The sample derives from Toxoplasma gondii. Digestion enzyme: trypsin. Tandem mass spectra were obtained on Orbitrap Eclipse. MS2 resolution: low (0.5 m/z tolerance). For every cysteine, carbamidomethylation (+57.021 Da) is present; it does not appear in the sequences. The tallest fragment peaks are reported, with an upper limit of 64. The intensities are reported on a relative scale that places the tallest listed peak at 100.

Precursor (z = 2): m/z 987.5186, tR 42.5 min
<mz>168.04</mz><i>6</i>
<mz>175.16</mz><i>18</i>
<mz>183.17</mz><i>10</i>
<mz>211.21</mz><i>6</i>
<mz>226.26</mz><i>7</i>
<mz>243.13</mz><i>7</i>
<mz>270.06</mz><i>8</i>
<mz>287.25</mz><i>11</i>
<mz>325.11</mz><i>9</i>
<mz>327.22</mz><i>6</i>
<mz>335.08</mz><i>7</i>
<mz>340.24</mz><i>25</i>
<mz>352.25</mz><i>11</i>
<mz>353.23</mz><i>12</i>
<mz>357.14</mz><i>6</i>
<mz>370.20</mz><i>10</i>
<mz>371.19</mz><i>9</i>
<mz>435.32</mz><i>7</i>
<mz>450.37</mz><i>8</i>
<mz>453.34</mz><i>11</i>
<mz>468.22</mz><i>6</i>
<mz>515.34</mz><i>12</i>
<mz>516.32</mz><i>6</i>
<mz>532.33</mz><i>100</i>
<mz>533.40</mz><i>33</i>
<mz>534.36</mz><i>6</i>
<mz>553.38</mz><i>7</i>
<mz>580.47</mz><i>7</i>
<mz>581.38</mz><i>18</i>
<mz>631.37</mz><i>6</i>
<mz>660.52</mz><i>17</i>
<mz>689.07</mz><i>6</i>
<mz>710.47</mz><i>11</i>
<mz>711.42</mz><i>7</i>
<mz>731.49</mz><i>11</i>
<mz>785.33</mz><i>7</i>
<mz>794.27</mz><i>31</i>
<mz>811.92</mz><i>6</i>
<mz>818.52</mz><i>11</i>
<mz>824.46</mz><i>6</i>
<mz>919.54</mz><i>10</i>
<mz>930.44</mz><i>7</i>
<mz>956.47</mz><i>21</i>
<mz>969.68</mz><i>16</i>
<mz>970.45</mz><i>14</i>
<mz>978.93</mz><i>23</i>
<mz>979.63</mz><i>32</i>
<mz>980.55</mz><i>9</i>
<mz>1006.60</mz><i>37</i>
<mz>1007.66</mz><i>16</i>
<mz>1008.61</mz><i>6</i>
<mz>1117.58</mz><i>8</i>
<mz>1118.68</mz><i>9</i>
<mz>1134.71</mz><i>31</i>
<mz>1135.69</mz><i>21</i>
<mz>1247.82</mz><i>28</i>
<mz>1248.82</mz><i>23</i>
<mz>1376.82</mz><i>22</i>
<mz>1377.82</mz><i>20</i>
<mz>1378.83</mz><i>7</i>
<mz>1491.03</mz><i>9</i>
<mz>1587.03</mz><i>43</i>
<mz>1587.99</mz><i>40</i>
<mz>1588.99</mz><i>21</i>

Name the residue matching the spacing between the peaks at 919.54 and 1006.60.
Measured gap 87.06 versus residue mass 87.03: a match to serine (S).

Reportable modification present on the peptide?
No modifications to list.

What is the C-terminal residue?
Residue: arginine (R).

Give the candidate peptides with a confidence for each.
QGTTPLELQSTSAKPPYR
Assignment confidence: 99%
Lower-ranked matches: nothing close

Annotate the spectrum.
168.04 [b2-18], 175.16 [y1], 287.25 [b3], 370.20 [b4-18], 435.32 [y3], 468.22 [b5-17], 515.34 [y4-17], 532.33 [y4], 533.40 [y4 isotope], 580.47 [b6-18], 581.38 [b6-17], 660.52 [y5], 689.07 [y12^2], 710.47 [b7-17], 731.49 [y6], 794.27 [y14^2], 818.52 [y7], 919.54 [y8], 978.93 [precursor-18^2], 1006.60 [y9], 1007.66 [y9 isotope], 1117.58 [y10-17], 1134.71 [y10], 1135.69 [y10 isotope], 1247.82 [y11], 1248.82 [y11 isotope], 1376.82 [y12], 1377.82 [y12 isotope], 1587.03 [y14], 1587.99 [y14 isotope]

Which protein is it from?
IMC-associated protein 1 (TGME49_283510, S8F567), residues 100 to 117.

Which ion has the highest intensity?
m/z: 532.33 | Ion: y4 | Description: the last 4 residues (PPYR), charge 1+

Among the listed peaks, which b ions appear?
b3.

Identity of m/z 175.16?
Peak at m/z 175.16, assigned y1: the last residue (R), charge 1+.